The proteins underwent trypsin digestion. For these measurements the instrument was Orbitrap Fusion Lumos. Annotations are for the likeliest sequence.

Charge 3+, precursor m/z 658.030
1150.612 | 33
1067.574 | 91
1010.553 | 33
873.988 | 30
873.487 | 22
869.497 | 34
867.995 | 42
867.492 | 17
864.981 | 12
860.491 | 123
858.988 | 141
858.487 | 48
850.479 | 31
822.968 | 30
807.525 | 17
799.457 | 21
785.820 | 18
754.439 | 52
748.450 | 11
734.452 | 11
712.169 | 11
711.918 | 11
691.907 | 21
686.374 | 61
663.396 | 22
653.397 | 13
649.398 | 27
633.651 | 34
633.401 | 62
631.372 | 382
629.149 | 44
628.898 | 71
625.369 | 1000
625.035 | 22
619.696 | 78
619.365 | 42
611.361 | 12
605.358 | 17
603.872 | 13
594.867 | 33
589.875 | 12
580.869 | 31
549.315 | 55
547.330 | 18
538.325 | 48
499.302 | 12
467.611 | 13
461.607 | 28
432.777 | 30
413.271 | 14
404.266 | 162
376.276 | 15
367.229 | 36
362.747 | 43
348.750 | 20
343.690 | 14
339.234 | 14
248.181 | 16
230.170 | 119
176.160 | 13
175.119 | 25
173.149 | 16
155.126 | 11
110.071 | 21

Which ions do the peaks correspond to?
imm(H) 110.071, y1 175.119, tag ion 230.170, a1 339.234, y6^2 343.690, b2^2 362.747, b1 367.229, b3-H3PO4^2 404.266, b4-H3PO4^2 432.777, b6-H3PO4^2 538.325, y5 549.315, b7-H3PO4^2 594.867, parent-H3PO4^3 625.369, b8-H3PO4^2 663.396, y6 686.374, b9-H3PO4^2 691.907, b10-H3PO4^2 748.450, y12-H3PO4^2 754.439, y7 799.457, b3-H3PO4 807.525, y9 1010.553, y10 1067.574, y11-H3PO4 1150.612

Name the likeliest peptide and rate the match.
[TMT6plex]-HK[TMT6plex]T[Phospho]GPNLHGLFGR
Reliability: very strong, 99%
Next best: none close